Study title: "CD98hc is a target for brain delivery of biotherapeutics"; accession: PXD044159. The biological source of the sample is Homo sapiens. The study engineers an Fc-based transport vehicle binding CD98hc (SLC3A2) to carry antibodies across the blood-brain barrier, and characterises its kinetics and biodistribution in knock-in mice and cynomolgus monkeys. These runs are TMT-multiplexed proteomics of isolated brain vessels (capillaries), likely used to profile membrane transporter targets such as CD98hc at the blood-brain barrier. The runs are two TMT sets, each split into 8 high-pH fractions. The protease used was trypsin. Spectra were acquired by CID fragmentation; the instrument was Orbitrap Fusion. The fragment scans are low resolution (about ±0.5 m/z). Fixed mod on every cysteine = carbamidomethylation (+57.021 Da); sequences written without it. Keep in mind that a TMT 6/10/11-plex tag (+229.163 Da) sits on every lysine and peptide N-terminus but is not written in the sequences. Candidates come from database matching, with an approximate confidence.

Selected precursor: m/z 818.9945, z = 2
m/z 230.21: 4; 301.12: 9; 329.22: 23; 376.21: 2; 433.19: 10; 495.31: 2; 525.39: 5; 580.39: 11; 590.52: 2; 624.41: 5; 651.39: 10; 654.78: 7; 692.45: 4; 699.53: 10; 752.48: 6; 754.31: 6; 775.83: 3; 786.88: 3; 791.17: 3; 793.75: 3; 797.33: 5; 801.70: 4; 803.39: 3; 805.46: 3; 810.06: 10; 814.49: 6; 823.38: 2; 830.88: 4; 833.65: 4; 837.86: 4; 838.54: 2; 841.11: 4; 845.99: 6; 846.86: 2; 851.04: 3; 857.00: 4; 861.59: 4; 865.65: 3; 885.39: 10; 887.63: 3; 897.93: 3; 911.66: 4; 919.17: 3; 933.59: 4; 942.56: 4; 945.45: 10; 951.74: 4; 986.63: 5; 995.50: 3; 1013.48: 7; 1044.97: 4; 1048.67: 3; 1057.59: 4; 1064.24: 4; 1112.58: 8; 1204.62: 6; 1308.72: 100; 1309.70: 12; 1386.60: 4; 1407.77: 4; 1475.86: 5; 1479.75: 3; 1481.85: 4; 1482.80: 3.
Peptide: VPVVQAYAFGK
Assignment confidence: high
Chemical formula: C73[13C]8H127N15[15N]2O18
Monoisotopic mass: 1635.9754 Da
Matched intensity: 62%
Cleavages seen: 9 of 10
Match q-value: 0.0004
From protein: 5'-nucleotidase (NT5E, P21589)
Position in protein: 275-285
Measured neutral mass: 1635.974 Da
Peak assignments:
a1	301.12
b1	329.22
y1	376.21
y2	433.19
b3	525.39
y3	580.39
b4	624.41
y4	651.39
b5	752.48
y5-NH3	797.33
b6-H2O	805.46
prec-H2O^2+	810.06
y5	814.49
b6	823.38
y6	885.39
b7	986.63
y7-H2O	995.50
y7	1013.48
b8	1057.59
y8	1112.58
b9	1204.62
y10	1308.72
y10 iso1	1309.70